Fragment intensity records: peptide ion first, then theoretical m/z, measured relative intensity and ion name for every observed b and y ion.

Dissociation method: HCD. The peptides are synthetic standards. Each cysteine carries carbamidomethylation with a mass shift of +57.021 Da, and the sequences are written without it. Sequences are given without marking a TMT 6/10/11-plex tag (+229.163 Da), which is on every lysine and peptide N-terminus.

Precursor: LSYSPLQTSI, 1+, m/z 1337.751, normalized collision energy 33
343.2543 270 b1
430.2863 330 b2
448.2402 40 y4
593.3496 480 b3
658.3770 150 y6
680.3817 999 b4
745.4091 50 y7
777.4344 40 b5
890.5185 300 b6
995.5044 10 y9
1018.5771 400 b7
1119.6248 160 b8
1206.6567 90 b9

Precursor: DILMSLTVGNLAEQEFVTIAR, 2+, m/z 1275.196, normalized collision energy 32
175.1190 210 y1
246.1561 110 y2
345.1971 699 b1
359.2401 50 y3
458.2812 769 b2
460.2878 200 y4
559.3562 80 y5
571.3653 979 b3
702.4058 779 b4
706.4246 230 y6
789.4378 689 b5
835.4672 90 y7
902.5219 480 b6
963.5258 320 y8
1003.5695 519 b7
1092.5684 160 y9
1102.6379 190 b8
1159.6594 130 b9
1163.6055 290 y10
1273.7024 180 b10
1386.7864 160 b11
1390.7325 160 y12
1447.7540 999 y13
1457.8235 110 b12
1546.8224 400 y14
1586.8661 100 b13
1647.8701 619 y15
1714.9247 30 b14
1760.9541 230 y16
1843.9673 50 b15
1847.9862 420 y17
1979.0266 280 y18

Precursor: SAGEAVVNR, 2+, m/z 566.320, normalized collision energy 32
175.1190 549 y1
289.1619 50 y2
317.2022 190 b1
388.2393 130 b2
445.2608 60 b3
487.2987 30 y4
574.3034 430 b4
645.3405 709 b5
687.3784 30 y6
744.3999 999 y7
815.4370 280 y8
843.4774 400 b7
957.5203 300 b8

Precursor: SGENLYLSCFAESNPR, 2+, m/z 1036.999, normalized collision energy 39
175.1190 278 y1
272.1717 652 y2
317.2022 347 b1
374.2237 194 b2
386.2146 97 y3
473.2467 666 y4
503.2663 652 b3
602.2892 97 y5
617.3092 999 b4
673.3264 139 y6
730.3933 833 b5
820.3948 125 y7
893.4566 902 b6
980.4254 125 y8
1006.5406 375 b7
1067.4575 389 y9
1093.5728 166 b8
1180.5415 319 y10
1253.6034 111 b9
1343.6049 333 y11
1400.6718 69 b10
1456.6890 125 y12
1570.7318 153 y13